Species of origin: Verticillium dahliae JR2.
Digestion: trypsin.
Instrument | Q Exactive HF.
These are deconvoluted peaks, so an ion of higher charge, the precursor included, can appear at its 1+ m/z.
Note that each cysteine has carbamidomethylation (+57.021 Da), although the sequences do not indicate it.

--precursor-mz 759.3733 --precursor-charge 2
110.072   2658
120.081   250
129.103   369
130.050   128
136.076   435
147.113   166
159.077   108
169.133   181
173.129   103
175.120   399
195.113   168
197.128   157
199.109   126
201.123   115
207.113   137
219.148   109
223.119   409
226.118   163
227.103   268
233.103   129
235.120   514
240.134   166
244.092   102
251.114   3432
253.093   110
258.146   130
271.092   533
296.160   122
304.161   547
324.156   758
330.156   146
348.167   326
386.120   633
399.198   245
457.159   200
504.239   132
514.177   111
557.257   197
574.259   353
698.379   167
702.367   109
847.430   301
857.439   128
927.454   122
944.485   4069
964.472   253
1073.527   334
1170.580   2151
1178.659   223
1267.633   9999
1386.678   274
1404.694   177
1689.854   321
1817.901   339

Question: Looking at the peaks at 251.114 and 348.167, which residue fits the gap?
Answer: Gap 97.053: proline (P), residue mass 97.053.

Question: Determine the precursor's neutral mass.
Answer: 1516.732 Da, the result of (m/z minus 1.00728) times 2.

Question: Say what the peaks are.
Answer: 110.07 [imm(H)] | 120.08 [imm(F)] | 175.12 [y1] | 195.11 [internal PP] | 199.11 [internal PE-CO] | 223.12 [a2] | 227.10 [internal PE] | 233.10 [b2-H2O] | 235.12 [internal HP] | 251.11 [b2] | 304.16 [y2] | 324.16 [internal PPE] | 330.16 [b3-H2O] | 348.17 [b3] | 504.24 [y4] | 574.26 [b5] | 847.43 [y7] | 927.45 [y8-NH3] | 944.49 [y8] | 1073.53 [y9] | 1170.58 [y10] | 1267.63 [y11] | 1386.68 [y12-H2O] | 1404.69 [y12]

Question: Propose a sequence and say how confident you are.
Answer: [Acetyl]-AHPPEPPFVAEER (99%)